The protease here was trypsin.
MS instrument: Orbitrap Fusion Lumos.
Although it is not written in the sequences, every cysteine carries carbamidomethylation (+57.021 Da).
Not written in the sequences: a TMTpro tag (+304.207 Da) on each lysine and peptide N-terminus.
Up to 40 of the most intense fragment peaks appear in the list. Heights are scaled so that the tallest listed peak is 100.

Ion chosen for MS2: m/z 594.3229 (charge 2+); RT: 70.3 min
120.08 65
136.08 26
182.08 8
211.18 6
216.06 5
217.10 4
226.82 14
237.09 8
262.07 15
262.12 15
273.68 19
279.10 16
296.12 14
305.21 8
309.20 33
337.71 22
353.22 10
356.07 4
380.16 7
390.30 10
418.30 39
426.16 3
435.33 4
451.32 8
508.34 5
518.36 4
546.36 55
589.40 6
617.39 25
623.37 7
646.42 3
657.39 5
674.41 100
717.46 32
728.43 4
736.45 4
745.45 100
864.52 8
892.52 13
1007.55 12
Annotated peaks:
ion	m/z
y1	182.08
y2	296.12
b1	418.30
b2	546.36
b3	617.39
b4	674.41
b5	745.45
b6	892.52
y2-NH3	279.10
y3-NH3	426.16
b4-NH3	657.39
b5-NH3	728.43
a1	390.30
a2	518.36
a3	589.40
a4	646.42
a5	717.46
a6	864.52
int(FN)	262.12
immonium F	120.08
immonium Y	136.08
tag ion	305.21
Candidates:
1. LQAGAFNY | 0.99
PTMs: only the fixed ones
Formula: C49[13C]7H83N11[15N]2O15
Error: +0.4 ppm
Backbone bonds with an ion: 7 of 7
Observed mass: 1186.631 Da